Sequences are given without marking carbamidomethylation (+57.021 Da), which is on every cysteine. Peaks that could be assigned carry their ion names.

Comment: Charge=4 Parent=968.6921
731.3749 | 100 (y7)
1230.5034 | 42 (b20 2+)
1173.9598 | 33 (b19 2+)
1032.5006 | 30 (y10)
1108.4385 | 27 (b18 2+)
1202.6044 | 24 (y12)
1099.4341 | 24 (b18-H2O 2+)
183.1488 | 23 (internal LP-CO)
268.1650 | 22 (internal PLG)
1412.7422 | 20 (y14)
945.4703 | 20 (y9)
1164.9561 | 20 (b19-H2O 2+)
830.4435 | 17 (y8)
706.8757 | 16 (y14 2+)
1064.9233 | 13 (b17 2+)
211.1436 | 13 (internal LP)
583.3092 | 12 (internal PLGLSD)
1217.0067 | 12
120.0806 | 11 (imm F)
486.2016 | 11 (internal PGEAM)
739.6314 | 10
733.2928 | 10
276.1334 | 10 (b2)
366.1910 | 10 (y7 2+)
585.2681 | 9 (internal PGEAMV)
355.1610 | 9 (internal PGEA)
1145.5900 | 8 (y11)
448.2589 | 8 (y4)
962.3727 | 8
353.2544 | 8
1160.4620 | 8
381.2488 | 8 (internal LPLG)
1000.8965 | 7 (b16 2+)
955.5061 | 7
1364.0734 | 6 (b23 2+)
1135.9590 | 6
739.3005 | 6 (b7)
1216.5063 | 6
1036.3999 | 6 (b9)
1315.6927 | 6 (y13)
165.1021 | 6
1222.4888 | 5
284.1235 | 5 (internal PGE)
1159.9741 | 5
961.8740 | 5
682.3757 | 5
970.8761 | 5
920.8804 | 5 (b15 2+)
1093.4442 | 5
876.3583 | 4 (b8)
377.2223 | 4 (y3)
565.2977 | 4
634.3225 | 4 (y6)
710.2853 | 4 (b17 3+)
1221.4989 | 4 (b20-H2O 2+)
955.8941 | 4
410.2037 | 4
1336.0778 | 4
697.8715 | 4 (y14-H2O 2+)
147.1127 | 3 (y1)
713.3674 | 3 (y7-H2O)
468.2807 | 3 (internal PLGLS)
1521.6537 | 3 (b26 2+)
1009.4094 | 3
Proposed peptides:
1. FQSGDFGHCPRVYCECQSMLPLGLSDVPGEAMVK, 99%
PTMs: only the fixed ones
Chemical formula: C166H255N45O52S5
Theoretical neutral mass: 3870.7296 Da
Backbone bonds with an ion: 21 of 33
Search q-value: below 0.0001
Measured neutral mass: 3870.739 Da
Residues whose order the peaks leave open: F1-Q2, S3-G7, P10-E15, G29-E30, M32-V33

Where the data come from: Sample species: Trichoplusia ni. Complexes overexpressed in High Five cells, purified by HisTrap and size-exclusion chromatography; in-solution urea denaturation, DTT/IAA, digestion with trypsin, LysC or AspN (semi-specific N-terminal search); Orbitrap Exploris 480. Experimental condition: strain: High Five cells; material: purified recombinant human UBR4/KCMF1/CALM1 complex with copurified insect proteins; extract: HisTrap affinity and size-exclusion purification. Digestion of the proteins employed trypsin. Instrument: Orbitrap Exploris 480 (fragmentation by HCD).